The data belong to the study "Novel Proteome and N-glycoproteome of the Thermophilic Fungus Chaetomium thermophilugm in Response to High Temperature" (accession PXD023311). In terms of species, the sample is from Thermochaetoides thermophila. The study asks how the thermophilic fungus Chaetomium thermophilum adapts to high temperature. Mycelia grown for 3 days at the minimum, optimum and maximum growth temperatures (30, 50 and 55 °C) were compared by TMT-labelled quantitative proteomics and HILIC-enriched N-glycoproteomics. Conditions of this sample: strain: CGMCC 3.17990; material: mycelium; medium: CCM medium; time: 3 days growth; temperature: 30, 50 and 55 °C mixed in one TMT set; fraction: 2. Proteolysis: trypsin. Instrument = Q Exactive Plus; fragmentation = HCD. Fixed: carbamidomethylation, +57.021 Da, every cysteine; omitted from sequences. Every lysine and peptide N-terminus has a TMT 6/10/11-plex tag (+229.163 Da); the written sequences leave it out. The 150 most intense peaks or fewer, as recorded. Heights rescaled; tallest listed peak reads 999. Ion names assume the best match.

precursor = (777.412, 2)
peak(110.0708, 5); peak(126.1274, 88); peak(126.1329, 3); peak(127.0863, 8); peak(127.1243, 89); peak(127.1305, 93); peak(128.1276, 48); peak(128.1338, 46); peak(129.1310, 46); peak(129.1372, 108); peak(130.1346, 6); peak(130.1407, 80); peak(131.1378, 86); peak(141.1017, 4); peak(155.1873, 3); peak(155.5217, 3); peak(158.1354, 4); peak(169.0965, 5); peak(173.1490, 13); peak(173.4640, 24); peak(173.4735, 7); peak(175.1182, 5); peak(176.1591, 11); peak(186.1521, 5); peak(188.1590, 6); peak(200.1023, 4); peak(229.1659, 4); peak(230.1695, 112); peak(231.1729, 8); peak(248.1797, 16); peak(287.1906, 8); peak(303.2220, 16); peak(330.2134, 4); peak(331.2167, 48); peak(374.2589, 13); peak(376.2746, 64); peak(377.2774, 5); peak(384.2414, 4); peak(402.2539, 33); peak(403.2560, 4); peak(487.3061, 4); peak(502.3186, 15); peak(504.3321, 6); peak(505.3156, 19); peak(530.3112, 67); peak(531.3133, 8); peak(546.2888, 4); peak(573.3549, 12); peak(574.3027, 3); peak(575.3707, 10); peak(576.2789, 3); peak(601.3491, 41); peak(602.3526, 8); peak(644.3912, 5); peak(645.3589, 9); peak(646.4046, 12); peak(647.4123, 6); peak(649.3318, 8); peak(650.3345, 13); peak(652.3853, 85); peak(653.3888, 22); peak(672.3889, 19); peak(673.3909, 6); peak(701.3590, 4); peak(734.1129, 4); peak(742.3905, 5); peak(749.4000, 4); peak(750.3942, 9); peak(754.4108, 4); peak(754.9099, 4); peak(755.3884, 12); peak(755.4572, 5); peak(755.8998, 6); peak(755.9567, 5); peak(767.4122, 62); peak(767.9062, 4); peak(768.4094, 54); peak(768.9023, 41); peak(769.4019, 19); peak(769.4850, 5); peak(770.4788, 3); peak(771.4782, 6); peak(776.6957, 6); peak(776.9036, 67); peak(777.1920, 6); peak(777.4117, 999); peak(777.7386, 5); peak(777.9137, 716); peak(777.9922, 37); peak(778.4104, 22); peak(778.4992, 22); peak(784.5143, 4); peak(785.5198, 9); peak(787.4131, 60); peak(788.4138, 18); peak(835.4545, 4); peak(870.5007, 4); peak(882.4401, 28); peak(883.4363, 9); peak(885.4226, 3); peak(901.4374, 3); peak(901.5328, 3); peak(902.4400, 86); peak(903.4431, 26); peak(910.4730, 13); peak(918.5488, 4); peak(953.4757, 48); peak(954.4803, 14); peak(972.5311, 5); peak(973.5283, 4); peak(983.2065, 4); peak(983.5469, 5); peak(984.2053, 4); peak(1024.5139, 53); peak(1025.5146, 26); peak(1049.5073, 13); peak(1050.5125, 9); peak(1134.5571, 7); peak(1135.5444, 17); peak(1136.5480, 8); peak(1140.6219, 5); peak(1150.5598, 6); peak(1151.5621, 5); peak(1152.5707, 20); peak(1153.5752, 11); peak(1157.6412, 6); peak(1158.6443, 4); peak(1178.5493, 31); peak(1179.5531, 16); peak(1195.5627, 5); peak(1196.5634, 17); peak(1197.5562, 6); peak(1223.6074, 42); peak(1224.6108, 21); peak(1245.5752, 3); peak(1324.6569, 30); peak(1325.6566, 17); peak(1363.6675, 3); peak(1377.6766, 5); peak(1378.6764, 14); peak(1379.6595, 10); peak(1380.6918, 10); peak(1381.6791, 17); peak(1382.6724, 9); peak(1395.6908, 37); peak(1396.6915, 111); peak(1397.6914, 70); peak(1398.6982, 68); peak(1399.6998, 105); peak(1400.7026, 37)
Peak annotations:
376.2746: y1
505.3156: y2
652.3853: y3
767.4122: y4
882.4401: y5
953.4757: y6
1024.5139: y7
1152.5707: y8
1223.6074: y9
331.2167: b1
402.2539: b2
530.3112: b3
601.3491: b4
672.3889: b5
787.4131: b6
902.4400: b7
1049.5073: b8
1178.5493: b9
487.3061: y2-H2O
749.4000: y4-H2O
1134.5571: y8-H2O
1135.5444: y8-NH3
384.2414: b2-H2O
303.2220: a1
374.2589: a2
502.3186: a3
573.3549: a4
644.3912: a5
1150.5598: a9
777.4117: prec^2
200.1023: internal AQ
230.1695: intact tag
126.1274: reporter ion
126.1329: reporter ion
127.1243: reporter ion
127.1305: reporter ion
128.1276: reporter ion
128.1338: reporter ion
129.1310: reporter ion
129.1372: reporter ion
130.1346: reporter ion
130.1407: reporter ion
131.1378: reporter ion
231.1729: intact tag M+1
377.2774: y1 M+1
403.2560: b2 M+1
531.3133: b3 M+1
602.3526: b4 M+1
653.3888: y3 M+1
673.3909: b5 M+1
768.4094: y4 M+1
777.9137: prec^2 M+1
778.4104: prec^2 M+2
788.4138: b6 M+1
883.4363: y5 M+1
903.4431: b7 M+1
954.4803: y6 M+1
1025.5146: y7 M+1
1050.5125: b8 M+1
1136.5480: y8-NH3 M+1
1151.5621: a9 M+1
1153.5752: y8 M+1
1179.5531: b9 M+1
1224.6108: y9 M+1
Proposed peptides:
1) TAQAADDFEK	99%
Calculated monoisotopic mass: 1552.8139 Da; Intensity explained: 77%; Bonds covered: 9 of 9; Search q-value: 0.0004; Taxon: Chaetomium thermophilum; Stretches of unproven order: none